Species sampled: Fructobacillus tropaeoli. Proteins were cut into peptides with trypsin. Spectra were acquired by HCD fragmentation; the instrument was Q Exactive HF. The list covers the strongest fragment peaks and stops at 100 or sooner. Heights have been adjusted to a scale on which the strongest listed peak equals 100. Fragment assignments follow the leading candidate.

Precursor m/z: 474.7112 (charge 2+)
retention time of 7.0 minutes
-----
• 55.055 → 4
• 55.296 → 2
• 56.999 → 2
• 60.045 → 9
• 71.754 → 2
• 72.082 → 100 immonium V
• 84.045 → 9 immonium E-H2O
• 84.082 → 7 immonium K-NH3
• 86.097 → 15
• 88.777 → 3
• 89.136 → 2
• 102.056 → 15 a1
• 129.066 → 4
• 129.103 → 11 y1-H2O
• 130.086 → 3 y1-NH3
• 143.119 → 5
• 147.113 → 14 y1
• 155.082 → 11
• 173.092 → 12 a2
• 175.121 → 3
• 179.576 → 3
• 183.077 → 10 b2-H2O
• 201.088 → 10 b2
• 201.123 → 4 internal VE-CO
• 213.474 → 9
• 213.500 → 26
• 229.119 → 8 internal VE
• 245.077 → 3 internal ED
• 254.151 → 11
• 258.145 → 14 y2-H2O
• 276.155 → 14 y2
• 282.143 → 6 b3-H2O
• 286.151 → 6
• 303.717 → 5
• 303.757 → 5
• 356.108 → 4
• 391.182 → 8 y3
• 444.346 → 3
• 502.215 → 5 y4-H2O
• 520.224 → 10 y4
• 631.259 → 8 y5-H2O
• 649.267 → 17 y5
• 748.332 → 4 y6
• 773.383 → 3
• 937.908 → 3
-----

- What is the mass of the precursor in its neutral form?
  Result 947.408 Da; calc: (m/z − 1.00728) × 2.

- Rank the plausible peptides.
  EAVEEDEK
Chance of being right: 0.99
Other possibilities: -

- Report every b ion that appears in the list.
  b2.